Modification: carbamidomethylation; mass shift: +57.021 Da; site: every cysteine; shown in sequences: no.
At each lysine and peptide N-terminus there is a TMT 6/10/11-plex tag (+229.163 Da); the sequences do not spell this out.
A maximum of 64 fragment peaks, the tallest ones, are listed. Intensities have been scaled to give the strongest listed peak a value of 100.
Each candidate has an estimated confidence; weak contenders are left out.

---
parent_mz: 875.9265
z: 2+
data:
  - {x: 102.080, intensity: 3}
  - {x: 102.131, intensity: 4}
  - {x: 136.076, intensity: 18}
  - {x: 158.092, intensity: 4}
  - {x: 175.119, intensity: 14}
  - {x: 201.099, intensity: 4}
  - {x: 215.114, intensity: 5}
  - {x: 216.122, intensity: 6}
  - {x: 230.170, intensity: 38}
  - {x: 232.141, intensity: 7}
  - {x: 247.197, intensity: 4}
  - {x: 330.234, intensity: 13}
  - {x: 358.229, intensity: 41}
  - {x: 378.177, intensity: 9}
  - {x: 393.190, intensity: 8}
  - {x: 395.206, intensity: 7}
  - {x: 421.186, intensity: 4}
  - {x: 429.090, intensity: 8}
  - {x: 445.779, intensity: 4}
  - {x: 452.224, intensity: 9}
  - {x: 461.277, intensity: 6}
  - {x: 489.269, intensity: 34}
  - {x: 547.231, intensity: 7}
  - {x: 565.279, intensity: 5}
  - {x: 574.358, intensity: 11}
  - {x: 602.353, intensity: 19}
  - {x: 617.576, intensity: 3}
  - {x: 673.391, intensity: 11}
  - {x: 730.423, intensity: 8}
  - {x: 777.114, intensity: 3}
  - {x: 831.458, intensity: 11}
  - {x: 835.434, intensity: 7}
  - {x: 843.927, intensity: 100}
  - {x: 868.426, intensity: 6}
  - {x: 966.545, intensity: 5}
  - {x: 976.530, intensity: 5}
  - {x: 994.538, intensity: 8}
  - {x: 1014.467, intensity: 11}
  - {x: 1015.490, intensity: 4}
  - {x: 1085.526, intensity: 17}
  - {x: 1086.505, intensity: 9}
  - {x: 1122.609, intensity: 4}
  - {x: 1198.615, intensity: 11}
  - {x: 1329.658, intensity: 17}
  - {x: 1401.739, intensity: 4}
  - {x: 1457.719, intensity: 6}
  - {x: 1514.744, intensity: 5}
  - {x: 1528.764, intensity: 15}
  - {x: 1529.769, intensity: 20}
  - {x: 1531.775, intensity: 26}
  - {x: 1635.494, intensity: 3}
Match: QMIAGTYQSM(+15.99)YGR (99%)
Calculated monoisotopic mass: 1749.8381 Da | Precursor error: +0.2 ppm | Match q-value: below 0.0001 | Neutral mass: 1749.838 Da
Fragment ions: 175.119 is y_1, 232.141 is y_2, 395.206 is y_3, 358.229 is b_1, 489.269 is b_2, 602.353 is b_3, 673.391 is b_4, 831.458 is b_6, 158.092 is y_1-NH3, 215.114 is y_2-NH3, 378.177 is y_3-NH3, 1014.467 is y_9-CH4SO, 330.234 is a_1, 461.277 is a_2, 574.358 is a_3, 843.927 is p-CH4SO(2+), 136.076 is Y immonium, 230.170 is tag ion

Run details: Source species: Rattus norvegicus. The sample: strain: INS-1E; material: cell lysate; medium: Krebs-Ringer bicarbonate HEPES buffer; multiplexed conditions: high glucose 16.7 mM and low glucose 2.5 mM at 5, 30 and 60 min. Protease for the digest: trypsin. Instrument: LTQ Orbitrap Elite.